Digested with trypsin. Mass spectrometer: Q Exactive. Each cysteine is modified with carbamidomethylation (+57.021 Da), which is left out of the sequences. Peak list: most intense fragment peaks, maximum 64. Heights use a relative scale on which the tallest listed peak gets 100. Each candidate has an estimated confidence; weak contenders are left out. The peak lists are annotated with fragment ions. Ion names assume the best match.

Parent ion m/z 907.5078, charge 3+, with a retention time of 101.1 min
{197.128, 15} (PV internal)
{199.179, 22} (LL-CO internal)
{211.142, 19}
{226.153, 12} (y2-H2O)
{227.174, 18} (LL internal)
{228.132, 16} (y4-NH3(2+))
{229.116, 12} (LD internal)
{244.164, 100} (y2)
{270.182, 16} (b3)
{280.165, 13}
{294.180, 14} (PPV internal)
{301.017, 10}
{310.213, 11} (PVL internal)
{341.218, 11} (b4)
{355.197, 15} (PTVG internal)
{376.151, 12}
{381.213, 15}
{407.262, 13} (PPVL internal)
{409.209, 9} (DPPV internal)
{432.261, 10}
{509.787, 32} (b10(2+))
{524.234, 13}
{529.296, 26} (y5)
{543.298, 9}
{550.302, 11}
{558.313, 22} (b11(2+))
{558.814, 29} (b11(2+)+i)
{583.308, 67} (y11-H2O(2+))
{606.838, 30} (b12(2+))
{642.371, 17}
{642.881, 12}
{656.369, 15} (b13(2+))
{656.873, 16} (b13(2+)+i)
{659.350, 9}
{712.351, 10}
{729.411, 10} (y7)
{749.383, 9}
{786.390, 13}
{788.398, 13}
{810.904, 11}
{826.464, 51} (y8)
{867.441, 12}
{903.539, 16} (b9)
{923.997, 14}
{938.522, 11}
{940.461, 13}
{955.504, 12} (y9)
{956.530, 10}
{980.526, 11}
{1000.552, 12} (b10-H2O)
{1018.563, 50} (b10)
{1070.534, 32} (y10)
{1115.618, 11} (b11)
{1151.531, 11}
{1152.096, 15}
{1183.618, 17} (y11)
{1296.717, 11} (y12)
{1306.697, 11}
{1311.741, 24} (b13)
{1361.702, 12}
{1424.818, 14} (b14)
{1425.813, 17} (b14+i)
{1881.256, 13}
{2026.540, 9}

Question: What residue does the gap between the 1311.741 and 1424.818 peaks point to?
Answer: Spacing 113.077 -> leucine or isoleucine (L/I), residue mass 113.084.

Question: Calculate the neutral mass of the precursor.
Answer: 2719.502 Da, which is the difference m/z − 1.00728 multiplied by 3.

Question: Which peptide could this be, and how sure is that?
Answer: VGLAQALLHDPPVLILDEPTVGLDPK (confidence 99%)